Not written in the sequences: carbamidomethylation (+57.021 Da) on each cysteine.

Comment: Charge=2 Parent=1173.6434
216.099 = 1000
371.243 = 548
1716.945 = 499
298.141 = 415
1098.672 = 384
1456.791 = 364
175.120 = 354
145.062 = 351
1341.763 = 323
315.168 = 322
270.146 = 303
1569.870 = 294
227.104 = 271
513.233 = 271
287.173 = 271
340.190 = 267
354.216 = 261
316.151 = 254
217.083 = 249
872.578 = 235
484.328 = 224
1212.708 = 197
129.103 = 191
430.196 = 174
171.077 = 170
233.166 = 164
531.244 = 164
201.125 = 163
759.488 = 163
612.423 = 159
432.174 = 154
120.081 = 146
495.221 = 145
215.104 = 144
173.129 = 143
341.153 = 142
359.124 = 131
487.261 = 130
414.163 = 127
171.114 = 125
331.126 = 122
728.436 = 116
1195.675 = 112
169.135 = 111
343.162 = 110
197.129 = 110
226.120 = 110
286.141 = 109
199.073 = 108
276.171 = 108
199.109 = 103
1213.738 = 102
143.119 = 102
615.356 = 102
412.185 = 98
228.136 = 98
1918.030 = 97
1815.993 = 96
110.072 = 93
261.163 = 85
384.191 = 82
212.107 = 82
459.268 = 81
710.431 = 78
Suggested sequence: SGAVDTVFIDENPELFKLPVR [high, 99%]
Modifications: none
Molecular formula: C107H168N26O33
Monoisotopic mass: 2345.2267 Da
Bond coverage: 17 of 20
Source protein: Pyruvate carboxylase (CSKR_100146, A0A8T1LZE6)
Residues: 480-500
Termini: one end was not made by the enzyme
Order not fixed by the main ion series: S1-G2, P13-E14, P19-V20
Matched peaks: 120.081 is immonium F, 143.119 is internal AV-28, 145.062 is b2, 169.135 is internal PV-28, 171.114 is internal AV, 173.129 is internal TV-28, 175.120 is y1, 197.129 is internal PV, 199.073 is internal DT-18, 199.109 is internal PE-28, 201.125 is internal TV, 215.104 is internal VD, 216.099 is b3, 217.083 is internal DT, 227.104 is internal PE, 228.136 is internal GAV, 233.166 is internal FI-28, 261.163 is internal FI, 276.171 is internal FK, 286.141 is internal AVD, 287.173 is a4, 298.141 is internal VDT-18, 315.168 is b4, 316.151 is internal VDT, 340.190 is internal PEL, 343.162 is internal GAVD, 354.216 is y3-17, 359.124 is internal DEN, 371.243 is y3, 412.185 is b5-18, 430.196 is b5, 484.328 is y4, 487.261 is internal PELF, 513.233 is b6-18, 531.244 is b6, 612.423 is y5, 615.356 is internal PELFK, 728.436 is internal PELFKL, 759.488 is y6, 872.578 is y7, 1098.672 is y9, 1212.708 is y10, 1341.763 is y11, 1456.791 is y12, 1569.870 is y13, 1716.945 is y14

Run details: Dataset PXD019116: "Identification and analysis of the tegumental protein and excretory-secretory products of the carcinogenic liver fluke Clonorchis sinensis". Species listed for the study: Rattus norvegicus and Clonorchis sinensis. Experimental condition: time: adult stage. Proteins were proteolysed with trypsin. Spectra from LTQ Orbitrap Elite.